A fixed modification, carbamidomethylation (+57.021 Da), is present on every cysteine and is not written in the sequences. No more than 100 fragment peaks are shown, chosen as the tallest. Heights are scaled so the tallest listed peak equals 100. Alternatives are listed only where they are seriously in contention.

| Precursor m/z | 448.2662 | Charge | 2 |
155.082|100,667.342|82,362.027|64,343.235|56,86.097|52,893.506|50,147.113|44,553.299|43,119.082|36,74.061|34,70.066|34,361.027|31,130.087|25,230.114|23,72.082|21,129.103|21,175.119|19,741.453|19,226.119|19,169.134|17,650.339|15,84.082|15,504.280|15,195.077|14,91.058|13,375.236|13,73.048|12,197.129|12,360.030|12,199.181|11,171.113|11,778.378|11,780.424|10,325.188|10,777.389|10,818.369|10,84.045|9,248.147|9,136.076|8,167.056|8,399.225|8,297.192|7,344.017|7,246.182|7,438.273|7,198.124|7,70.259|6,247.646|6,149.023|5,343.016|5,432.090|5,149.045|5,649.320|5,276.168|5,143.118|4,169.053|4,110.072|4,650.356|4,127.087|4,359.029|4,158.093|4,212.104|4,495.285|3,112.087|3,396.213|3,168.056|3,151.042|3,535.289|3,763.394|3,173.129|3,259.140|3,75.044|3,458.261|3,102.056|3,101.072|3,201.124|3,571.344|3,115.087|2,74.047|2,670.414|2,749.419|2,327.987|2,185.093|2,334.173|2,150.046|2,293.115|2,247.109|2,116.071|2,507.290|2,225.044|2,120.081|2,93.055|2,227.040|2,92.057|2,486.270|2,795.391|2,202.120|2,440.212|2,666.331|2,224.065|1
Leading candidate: TIKDYKK (prob. 25%) / TLKDYKK (prob. 25%) / something else (prob. 50%)
Leucine and isoleucine cannot be told apart here.
Fragment ions, taking the likeliest candidate:
343.235: b3
86.097: immonium L/I
147.113: y1
553.299: y4
74.061: a1
130.087: y1-NH3
129.103: y1-H2O
84.082: immonium K-NH3
197.129: b2-H2O
136.076: immonium Y
438.273: y3
535.289: y4-H2O
458.261: b4
749.419: b6

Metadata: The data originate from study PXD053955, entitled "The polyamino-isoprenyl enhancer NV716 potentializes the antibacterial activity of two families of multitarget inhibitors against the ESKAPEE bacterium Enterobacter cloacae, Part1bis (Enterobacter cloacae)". Species sampled: Enterobacter cloacae. Sample conditions: strain: ATCC 23355; material: cell lysate; extract: streptavidin enrichment of click-labelled proteins. Protein cleavage by trypsin. The mass spectrometer was Q Exactive Plus. Where isotope peaks gave a fragment's charge, it was converted to its singly charged m/z.